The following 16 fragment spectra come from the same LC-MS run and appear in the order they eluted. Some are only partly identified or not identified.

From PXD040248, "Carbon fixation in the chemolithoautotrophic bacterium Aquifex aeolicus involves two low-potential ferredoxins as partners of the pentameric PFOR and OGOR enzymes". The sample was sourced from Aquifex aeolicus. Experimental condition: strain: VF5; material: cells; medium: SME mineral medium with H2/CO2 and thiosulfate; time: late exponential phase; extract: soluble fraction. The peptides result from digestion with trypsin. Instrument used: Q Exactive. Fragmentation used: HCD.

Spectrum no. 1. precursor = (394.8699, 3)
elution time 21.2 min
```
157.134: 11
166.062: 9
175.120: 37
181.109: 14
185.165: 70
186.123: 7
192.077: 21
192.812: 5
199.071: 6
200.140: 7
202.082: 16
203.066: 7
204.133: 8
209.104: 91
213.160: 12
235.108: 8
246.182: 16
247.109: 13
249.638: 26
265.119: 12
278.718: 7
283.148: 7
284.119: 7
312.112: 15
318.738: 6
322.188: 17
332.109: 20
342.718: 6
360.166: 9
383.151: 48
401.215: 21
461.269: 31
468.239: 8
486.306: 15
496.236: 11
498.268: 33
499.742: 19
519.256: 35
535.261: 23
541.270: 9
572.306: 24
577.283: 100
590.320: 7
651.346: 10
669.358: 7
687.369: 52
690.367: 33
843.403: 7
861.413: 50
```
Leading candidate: IAHC(pam)PESNLK, 90%
PTMs: propionamide on C4; Explained intensity: 31%; Cleavages seen: 6 of 9; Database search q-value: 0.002; From protein: 5-methylthioadenosine/S-adenosylhomocysteine deaminase (mtaD, O66851); Stretches of unproven order: S7-K10
Ion assignments: 687.369: y6, 861.413: y7, 383.151: internal AHC(pam), 461.269: y4, 572.306: y5-H2O, 535.261: y9^2+, 499.742: y8^2+, 322.188: b3, 157.134: a2, 496.236: b4, 468.239: a4, 843.403: y7-H2O, 669.358: y6-H2O, 590.320: y5

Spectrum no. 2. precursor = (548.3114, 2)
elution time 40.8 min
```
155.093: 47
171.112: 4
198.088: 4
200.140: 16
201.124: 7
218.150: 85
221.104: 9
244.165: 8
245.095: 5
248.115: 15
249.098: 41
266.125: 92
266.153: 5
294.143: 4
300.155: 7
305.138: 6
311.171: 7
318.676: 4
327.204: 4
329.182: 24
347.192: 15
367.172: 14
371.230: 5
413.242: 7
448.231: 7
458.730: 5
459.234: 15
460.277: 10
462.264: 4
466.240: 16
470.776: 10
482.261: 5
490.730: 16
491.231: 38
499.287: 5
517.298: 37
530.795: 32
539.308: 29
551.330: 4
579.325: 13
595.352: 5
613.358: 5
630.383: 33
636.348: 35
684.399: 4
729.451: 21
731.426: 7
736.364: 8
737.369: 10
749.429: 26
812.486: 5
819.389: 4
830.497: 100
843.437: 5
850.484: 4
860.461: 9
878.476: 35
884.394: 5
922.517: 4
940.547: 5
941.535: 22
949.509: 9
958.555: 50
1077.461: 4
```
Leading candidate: HQTVIGLEAK, 99%
PTMs: none; Explained intensity: 76%; Cleavages seen: 9 of 9; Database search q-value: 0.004; From protein: Tryptophan synthase beta chain 2 (trpB2, O67409); Stretches of unproven order: none
Ion assignments: 830.497: y8, 266.125: b2, 218.150: y2, 958.555: y9, 249.098: b2-NH3, 517.298: y5, 878.476: b8, 636.348: b6, 630.383: y6, 539.308: precursor-H2O^2+, 749.429: b7, 329.182: y3-H2O, 941.535: y9-NH3, 729.451: y7, 466.240: b4, 200.140: y2-H2O, 347.192: y3, 248.115: b2-H2O, 367.172: b3, 579.325: b5, 470.776: y9-H2O^2+, 460.277: y4, 949.509: b9, 860.461: b8-H2O, 300.155: internal GLE, 731.426: b7-H2O, 448.231: b4-H2O, 413.242: internal IGLE, 201.124: y2-NH3, 371.230: internal TVIG, 812.486: y8-H2O, 499.287: y5-H2O, 940.547: y9-H2O, 613.358: y6-NH3, 551.330: a5, 171.112: internal IG, 318.676: b6^2+

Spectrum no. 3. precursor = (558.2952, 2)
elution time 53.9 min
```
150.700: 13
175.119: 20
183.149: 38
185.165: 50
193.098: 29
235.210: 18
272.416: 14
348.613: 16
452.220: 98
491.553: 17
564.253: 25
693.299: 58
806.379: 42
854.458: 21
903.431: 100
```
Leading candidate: VIPLEQC(pam)SR, 70%
Ion assignments: 903.431: y7, 452.220: y7^2+, 693.299: y5, 185.165: a2, 806.379: y6, 564.253: y4, 175.119: y1

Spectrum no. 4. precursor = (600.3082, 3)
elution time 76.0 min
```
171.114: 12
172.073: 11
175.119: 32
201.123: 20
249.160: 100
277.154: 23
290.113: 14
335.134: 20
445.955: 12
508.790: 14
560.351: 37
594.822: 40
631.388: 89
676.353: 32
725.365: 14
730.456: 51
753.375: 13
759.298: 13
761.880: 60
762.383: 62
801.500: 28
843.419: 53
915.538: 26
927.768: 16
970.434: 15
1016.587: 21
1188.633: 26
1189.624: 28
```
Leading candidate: IYGNYGDTNAVASGLKR, 99%
PTMs: none; Explained intensity: 85%; Cleavages seen: 11 of 16; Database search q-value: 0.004; From protein: Ferredoxin oxidoreductase beta subunit (forB2, O67230); Stretches of unproven order: G3-N4, G6-D7, S13-K16
Ion assignments: 249.160: a2, 631.388: y6, 762.383: y15^2+ isotope, 761.880: y15^2+, 843.419: y16^2+, 730.456: y7, 594.822: y12^2+, 560.351: y5, 676.353: y13^2+, 175.119: y1, 801.500: y8, 915.538: y9, 1188.633: y12, 277.154: b2, 1016.587: y10, 335.134: internal YGN, 508.790: y10^2+, 753.375: y15-NH3^2+, 171.114: internal AV, 172.073: internal GN

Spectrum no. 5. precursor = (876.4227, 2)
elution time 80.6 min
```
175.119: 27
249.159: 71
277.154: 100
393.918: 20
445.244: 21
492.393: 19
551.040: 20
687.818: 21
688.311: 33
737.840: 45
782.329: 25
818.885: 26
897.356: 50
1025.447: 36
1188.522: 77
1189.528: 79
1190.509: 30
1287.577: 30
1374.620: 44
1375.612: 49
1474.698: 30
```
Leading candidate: LYVSVYKDDEEAYR picked at isotope +2, 99%
PTMs: none; Explained intensity: 77%; Cleavages seen: 9 of 13; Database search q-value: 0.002; From protein: Alanine--tRNA ligase (alaS, O67323); Stretches of unproven order: D9-Y13
Ion assignments: 277.154: b2, 1189.528: y9 isotope, 1188.522: y9, 249.159: a2, 897.356: y7, 1375.612: y11 isotope, 1374.620: y11, 1025.447: y8, 1287.577: y10, 175.119: y1, 818.885: y13^2+, 782.329: y6, 687.818: y11^2+, 445.244: b4-H2O

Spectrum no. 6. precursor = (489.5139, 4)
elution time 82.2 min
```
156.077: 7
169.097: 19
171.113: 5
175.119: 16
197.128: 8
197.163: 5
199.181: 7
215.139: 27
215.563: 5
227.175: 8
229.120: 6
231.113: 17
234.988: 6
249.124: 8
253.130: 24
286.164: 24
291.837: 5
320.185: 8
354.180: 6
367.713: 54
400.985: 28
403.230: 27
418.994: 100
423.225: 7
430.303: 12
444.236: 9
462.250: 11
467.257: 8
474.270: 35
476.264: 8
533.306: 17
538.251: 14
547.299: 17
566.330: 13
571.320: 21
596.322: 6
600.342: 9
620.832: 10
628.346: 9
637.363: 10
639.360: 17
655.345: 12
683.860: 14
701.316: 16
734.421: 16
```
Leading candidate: R(me)VIAC(cam)ATHGIFSGPAVER, 35%
Ion assignments: 474.270: y4, 403.230: y3, 286.164: y5^2+, 571.320: y5, 547.299: b10^2+, 175.119: y1, 683.860: b13-H2O^2+, 655.345: b12-H2O^2+, 462.250: b8^2+, 620.832: b11^2+, 628.346: y6, 229.120: y4-NH3^2+

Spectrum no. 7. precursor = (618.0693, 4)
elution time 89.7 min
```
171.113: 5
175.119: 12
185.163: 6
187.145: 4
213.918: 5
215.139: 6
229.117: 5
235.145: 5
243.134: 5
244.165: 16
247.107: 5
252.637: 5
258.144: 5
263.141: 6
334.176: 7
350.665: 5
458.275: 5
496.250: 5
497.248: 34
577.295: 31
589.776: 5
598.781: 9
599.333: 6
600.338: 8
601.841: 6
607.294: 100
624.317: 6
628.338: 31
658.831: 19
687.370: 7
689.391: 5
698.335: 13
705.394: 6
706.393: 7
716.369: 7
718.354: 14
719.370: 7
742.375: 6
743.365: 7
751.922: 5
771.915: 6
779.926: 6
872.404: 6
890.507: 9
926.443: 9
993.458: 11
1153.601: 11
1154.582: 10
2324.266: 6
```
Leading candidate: LKEDPDVEIIYPAIKEHDSEK picked at isotope +1, 90%
PTMs: none; Explained intensity: 20%; Cleavages seen: 6 of 20; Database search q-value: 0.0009; From protein: GGDEF domain-containing protein (aq_387, O66708); Stretches of unproven order: L1-D6, V7-E8, P12-A13, K15-K21
Ion assignments: 577.295: y10^2+, 658.831: y11^2+, 698.335: b6, 1153.601: y10, 926.443: b8, 742.375: b13^2+, 872.404: y7, 771.915: y13^2+, 258.144: y2-H2O

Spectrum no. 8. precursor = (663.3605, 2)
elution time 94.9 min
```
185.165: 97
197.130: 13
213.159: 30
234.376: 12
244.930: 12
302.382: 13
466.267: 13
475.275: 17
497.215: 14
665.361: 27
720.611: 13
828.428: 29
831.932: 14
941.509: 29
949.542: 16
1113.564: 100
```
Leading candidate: LVGDLYAQGYVK, 90%
PTMs: none; Explained intensity: 72%; Cleavages seen: 5 of 11; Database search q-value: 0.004; From protein: Ferredoxin oxidoreductase alpha subunit (forA2, O67229); Stretches of unproven order: L1-V2, G3-D4, A7-Q8, G9-K12
Ion assignments: 1113.564: y10, 185.165: a2, 213.159: b2, 941.509: y8, 828.428: y7, 665.361: y6, 466.267: y4

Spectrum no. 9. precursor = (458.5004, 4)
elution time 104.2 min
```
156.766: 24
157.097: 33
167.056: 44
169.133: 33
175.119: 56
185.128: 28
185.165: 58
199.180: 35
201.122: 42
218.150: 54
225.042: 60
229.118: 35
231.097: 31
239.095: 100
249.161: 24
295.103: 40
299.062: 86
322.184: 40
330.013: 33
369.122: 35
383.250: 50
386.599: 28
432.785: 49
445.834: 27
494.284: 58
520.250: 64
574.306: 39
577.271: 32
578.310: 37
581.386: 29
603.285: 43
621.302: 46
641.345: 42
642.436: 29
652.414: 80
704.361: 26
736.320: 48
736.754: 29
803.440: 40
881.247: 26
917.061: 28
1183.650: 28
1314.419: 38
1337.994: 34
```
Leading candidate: FRSETDTEVIAHLIAK picked at isotope +1, 99%
PTMs: none; Explained intensity: 30%; Cleavages seen: 8 of 15; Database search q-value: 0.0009; From protein: Glutamine--fructose-6-phosphate aminotransferase [isomerizing] (glmS, O66648); Stretches of unproven order: F1-E4, T7-E8, H12-I14, A15-K16
Ion assignments: 652.414: y6, 520.250: b4, 218.150: y2, 383.250: y7^2+, 432.785: y8^2+, 736.320: b6, 621.302: b5, 603.285: b5-H2O, 201.122: y2-NH3, 322.184: internal IAH, 581.386: y5

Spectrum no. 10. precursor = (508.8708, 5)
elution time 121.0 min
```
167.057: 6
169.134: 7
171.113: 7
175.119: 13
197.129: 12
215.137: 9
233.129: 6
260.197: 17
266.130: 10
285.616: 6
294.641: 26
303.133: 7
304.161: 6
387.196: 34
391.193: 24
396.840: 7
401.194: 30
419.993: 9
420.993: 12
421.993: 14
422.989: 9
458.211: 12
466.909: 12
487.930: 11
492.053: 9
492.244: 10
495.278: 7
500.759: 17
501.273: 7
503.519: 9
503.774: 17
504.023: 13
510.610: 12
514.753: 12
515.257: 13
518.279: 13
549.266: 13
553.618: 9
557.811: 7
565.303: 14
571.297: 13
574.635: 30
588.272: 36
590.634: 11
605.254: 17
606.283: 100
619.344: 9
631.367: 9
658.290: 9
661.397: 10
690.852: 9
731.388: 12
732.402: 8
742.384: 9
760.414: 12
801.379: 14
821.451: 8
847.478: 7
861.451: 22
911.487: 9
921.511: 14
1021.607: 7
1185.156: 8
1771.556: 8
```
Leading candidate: GHSWHPVPLLIHSPYVLGGTSER picked at isotope +1, 99%
PTMs: none; Explained intensity: 48%; Cleavages seen: 12 of 22; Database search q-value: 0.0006; From protein: Probable 2,3-bisphosphoglycerate-independent phosphoglycerate mutase (apgM, O66820); Stretches of unproven order: G1-H5, P6-V7, H12-S13, P14-Y15, V16-L17
Ion assignments: 606.283: y6, 588.272: y6-H2O, 401.194: b7^2+, 574.635: b15^3+, 294.641: y6-H2O^2+, 391.193: y3, 861.451: b15^2+, 605.254: b5, 801.379: b7, 175.119: y1, 549.266: y5, 197.129: internal PV, 731.388: b13^2+, 487.930: b13^3+, 492.244: y4, 266.130: y5-H2O^2+, 619.344: b11^2+, 821.451: y15^2+, 171.113: internal LG, 303.133: b5^2+, 169.134: internal PV-CO, 304.161: y2

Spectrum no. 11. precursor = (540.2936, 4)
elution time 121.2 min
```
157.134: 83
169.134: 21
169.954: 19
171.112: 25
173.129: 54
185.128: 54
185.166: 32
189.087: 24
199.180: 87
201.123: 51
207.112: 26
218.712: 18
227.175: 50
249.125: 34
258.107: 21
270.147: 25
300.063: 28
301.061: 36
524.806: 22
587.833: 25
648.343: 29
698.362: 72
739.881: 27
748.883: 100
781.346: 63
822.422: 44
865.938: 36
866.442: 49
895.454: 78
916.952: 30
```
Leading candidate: IIVTSFTTMDLHDIARPAR picked at isotope +1, 90%
PTMs: none; Explained intensity: 39%; Cleavages seen: 6 of 18; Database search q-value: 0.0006; From protein: Uncharacterized protein aq_054 (aq_054, O66466); Stretches of unproven order: V3-T4, T8-D10, L11-R19
Ion assignments: 748.883: y13^2+, 199.180: a2, 698.362: y12^2+, 227.175: b2, 866.442: y15^2+ isotope, 822.422: y14^2+, 865.938: y15^2+, 739.881: y13-H2O^2+, 524.806: y9^2+

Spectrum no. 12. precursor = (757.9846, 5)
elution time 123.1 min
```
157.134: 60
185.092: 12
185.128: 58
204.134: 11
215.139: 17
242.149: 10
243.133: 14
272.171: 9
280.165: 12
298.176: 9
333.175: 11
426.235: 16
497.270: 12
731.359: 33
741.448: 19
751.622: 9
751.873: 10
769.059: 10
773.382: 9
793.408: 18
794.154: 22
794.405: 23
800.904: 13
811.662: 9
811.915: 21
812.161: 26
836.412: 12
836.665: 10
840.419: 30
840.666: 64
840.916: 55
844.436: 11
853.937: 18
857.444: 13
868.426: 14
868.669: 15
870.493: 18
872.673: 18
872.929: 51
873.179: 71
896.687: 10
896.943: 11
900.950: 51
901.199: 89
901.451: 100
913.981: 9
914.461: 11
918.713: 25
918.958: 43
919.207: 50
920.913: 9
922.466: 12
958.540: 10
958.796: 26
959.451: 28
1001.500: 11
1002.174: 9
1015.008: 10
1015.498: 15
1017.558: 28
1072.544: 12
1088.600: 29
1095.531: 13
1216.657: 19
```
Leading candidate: LALEDAGIKPEEVDYINAHGTSTPLNDKTETMAIK picked at isotope +1, 70% / LALEDAGIKPEEVDYIN(deam)AHGTSTPLNDKTETMAIK, 5%
Ion assignments (top candidate): 157.134: a2, 185.128: b2, 840.419: y23^3+, 958.796: y26^3+, 794.405: y7 isotope, 853.937: y16^2+, 793.408: y7, 922.466: y17^2+, 1001.500: y27^3+, 1015.008: y19^2+, 769.059: y21^3+

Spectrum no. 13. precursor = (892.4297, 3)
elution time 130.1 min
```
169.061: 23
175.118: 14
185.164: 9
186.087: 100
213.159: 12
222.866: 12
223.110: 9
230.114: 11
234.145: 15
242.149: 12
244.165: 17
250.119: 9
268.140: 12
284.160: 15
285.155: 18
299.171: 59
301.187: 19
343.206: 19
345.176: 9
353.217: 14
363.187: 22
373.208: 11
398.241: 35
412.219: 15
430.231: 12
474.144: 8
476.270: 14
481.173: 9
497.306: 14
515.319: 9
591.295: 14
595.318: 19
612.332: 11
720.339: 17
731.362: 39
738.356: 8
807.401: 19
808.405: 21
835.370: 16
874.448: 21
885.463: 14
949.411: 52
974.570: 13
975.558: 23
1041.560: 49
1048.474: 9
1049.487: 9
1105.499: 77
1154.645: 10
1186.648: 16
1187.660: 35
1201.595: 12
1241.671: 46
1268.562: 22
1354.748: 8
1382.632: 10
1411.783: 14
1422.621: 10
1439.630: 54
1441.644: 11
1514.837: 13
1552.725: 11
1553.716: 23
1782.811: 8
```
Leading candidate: GQIVVMTYTQIGNYGVNDEDIESK picked at isotope +2, 98%
PTMs: none; Explained intensity: 54%; Cleavages seen: 16 of 23; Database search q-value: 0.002; From protein: Carbamoyl phosphate synthase small chain (carA, O66727); Stretches of unproven order: G1-Q2, M6-Q10, G12-N13, S23-K24
Ion assignments: 186.087: b2, 1105.499: y10, 299.171: b3, 1439.630: y13, 949.411: y8, 398.241: b4, 1553.716: y14 isotope, 169.061: b2-NH3, 1268.562: y11, 363.187: y3, 874.448: b8-H2O, 285.155: internal IGN, 720.339: y6, 835.370: y7, 234.145: y2, 476.270: y4, 497.306: b5, 591.295: y5, 242.149: internal QI, 213.159: internal IV, 1552.725: y14, 230.114: internal TQ, 1422.621: y13-NH3, 345.176: y3-H2O, 1049.487: y9 isotope, 185.164: internal IV-CO, 1048.474: y9, 474.144: internal NDED

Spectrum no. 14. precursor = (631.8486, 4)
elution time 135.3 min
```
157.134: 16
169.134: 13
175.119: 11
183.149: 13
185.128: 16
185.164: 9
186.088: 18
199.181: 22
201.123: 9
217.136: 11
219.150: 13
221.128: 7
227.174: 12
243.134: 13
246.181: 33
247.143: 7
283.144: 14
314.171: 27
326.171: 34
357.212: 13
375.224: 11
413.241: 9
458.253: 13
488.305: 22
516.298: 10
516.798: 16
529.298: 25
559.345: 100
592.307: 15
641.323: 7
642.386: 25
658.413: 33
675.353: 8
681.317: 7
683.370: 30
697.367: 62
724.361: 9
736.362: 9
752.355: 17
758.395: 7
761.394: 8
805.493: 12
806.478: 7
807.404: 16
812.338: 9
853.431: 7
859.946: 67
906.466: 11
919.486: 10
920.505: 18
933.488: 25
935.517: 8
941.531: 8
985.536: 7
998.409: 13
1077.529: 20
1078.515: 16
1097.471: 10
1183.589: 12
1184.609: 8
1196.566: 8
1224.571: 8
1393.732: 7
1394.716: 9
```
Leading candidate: KTGELLPFC(cam)HPIPLDFVALEVK picked at isotope +1, 99%
PTMs: carbamidomethylation on C9; Explained intensity: 62%; Cleavages seen: 11 of 21; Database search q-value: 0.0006; From protein: Cyclic pyranopterin monophosphate synthase (moaC, O66810); Stretches of unproven order: K1-L5, P7-H10, P11-I12, P13-L14, V21-K22
Ion assignments: 559.345: y5, 859.946: b15^2+, 697.367: b12^2+, 326.171: internal PLD, 658.413: y6, 246.181: y2, 314.171: internal ALE, 642.386: b6, 529.298: b5, 933.488: b16^2+, 488.305: y4, 199.181: internal LL-CO, 920.505: y8, 752.355: internal PFC(cam)HPI, 185.128: internal AL, 157.134: internal AL-CO, 592.307: b10^2+, 243.134: internal EL, 357.212: y3-H2O, 219.150: internal FV-CO, 805.493: y7, 227.174: internal LL, 1183.589: b10, 375.224: y3, 413.241: internal GELL, 1393.732: b12, 247.143: internal FV

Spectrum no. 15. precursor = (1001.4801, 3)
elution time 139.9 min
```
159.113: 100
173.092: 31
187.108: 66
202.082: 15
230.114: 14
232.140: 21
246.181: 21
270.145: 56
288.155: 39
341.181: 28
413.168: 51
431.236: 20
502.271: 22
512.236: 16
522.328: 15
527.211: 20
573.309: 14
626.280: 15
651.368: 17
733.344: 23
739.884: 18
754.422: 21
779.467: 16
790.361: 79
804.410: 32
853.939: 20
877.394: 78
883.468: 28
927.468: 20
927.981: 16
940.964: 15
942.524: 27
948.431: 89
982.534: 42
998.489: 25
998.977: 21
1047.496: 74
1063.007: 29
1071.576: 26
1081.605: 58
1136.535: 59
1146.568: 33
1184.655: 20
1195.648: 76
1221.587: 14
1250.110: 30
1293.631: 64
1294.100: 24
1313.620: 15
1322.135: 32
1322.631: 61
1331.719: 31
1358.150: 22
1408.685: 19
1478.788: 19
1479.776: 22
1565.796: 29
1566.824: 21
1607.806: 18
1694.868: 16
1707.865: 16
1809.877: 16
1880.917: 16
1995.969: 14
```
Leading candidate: SVTAGSGGLFEDADESFFLEYKEYLVK picked at isotope +1, 99%
PTMs: none; Explained intensity: 48%; Cleavages seen: 22 of 26; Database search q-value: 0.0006; From protein: NADH oxidase (nox, O67007); Stretches of unproven order: S1-V2, G8-L9, Y24-L25, V26-K27
Ion assignments: 159.113: a2, 187.108: b2, 1293.631: y22^2+, 1322.631: y23^2+ isotope, 1136.535: y18^2+, 270.145: b3-H2O, 288.155: b3, 1322.135: y23^2+, 173.092: internal TA, 1331.719: y10, 1250.110: y21^2+, 1565.796: y12, 1063.007: y17^2+, 341.181: b4-H2O, 942.524: y7, 1071.576: y8, 998.489: y16^2+, 246.181: y2, 1184.655: y9, 1478.788: y11, 651.368: y5, 779.467: y6, 1694.868: y13, 1880.917: y15, 1809.877: y14, 202.082: internal GSG, 1313.620: y23-NH3^2+, 940.964: y15^2+, 522.328: y4, 1995.969: y16, 230.114: internal TAG, 1221.587: y20^2+

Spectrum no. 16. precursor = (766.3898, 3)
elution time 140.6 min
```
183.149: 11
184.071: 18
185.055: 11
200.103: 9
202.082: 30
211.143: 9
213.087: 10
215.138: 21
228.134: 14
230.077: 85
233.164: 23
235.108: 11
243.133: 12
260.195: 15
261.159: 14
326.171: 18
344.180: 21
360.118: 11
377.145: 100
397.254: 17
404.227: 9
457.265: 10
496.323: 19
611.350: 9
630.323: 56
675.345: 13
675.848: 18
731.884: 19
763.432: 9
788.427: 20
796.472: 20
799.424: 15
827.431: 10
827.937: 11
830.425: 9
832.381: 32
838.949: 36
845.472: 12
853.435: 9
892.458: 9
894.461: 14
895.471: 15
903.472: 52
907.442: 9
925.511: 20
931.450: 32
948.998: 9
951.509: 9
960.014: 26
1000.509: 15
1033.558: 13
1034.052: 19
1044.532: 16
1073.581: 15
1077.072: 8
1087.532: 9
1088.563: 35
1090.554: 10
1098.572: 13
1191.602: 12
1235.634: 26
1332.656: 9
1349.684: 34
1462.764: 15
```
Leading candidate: NDFLETLLNFYEGKDVHIK picked at isotope +2, 90%
PTMs: none; Explained intensity: 67%; Cleavages seen: 15 of 18; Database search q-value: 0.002; From protein: Phosphoribosylamine--glycine ligase (purD, O66949); Stretches of unproven order: N1-D2, G13-K14, I18-K19
Ion assignments: 377.145: b3, 230.077: b2, 903.472: y15^2+, 838.949: y14^2+, 1088.563: y9, 1349.684: y11, 202.082: a2, 960.014: y16^2+, 1235.634: y10, 233.164: internal FL-CO, 344.180: internal LET, 215.138: internal TL, 788.427: y13^2+, 925.511: y8, 796.472: y7, 1034.052: y17^2+ isotope, 731.884: y12^2+, 496.323: y4, 326.171: internal LET-H2O, 675.848: y11^2+ isotope, 397.254: y3, 1462.764: y12, 260.195: y2, 228.134: internal LN, 261.159: internal FL, 894.461: y15-H2O^2+, 1033.558: y17^2+, 675.345: y11^2+, 243.133: internal LE, 360.118: b3-NH3, 457.265: internal LETL, 951.509: y16-NH3^2+, 830.425: y14-NH3^2+, 611.350: y5, 1332.656: y11-NH3